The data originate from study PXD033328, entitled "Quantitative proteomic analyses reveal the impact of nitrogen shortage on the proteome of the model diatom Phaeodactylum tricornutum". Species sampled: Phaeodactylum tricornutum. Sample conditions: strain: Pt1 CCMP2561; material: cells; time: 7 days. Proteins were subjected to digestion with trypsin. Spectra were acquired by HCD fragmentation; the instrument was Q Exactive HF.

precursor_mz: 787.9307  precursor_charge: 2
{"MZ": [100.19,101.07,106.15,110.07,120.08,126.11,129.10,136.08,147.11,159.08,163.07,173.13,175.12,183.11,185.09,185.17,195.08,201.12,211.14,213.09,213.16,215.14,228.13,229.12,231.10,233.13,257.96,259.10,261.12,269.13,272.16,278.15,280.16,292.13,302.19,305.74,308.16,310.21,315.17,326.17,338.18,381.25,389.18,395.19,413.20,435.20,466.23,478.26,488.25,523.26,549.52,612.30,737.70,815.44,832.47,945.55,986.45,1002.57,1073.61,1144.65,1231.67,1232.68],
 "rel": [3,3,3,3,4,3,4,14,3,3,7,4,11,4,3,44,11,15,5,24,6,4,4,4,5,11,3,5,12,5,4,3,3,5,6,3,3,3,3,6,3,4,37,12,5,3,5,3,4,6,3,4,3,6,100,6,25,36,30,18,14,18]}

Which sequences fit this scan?
ETLSAAGLPLVANYR, probability 0.99

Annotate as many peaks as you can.
136.08 -> Y immonium, 159.08 -> SA internal, 173.13 -> LS-CO internal, 175.12 -> y1, 183.11 -> LS-H2O internal, 185.17 -> LV-CO internal, 201.12 -> LS internal, 211.14 -> LP internal, 213.09 -> b2-H2O, 213.16 -> LV internal, 215.14 -> TL internal, 231.10 -> b2, 272.16 -> LSA internal, 310.21 -> PLV internal, 326.17 -> b3-H2O, 338.18 -> y2, 381.25 -> GLPL internal, 413.20 -> b4-H2O, 435.20 -> y3-NH3, 523.26 -> y4, 612.30 -> b7-H2O, 815.44 -> y7-NH3, 832.47 -> y7, 945.55 -> y8, 1002.57 -> y9, 1073.61 -> y10, 1144.65 -> y11, 1231.67 -> y12, 1232.68 -> y12 M+1

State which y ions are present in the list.
y1, y2, y4, y7, y8, y9, y10, y11 and y12.

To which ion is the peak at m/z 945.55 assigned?
m/z: 945.55 | Ion: y8 | Description: the last 8 residues (LPLVANYR), charge 1+

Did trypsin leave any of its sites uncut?
The peptide contains none.

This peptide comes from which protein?
Uncharacterized protein (PTTT1_LOCUS10866, A0A8J9X0C9), residues 102 to 116.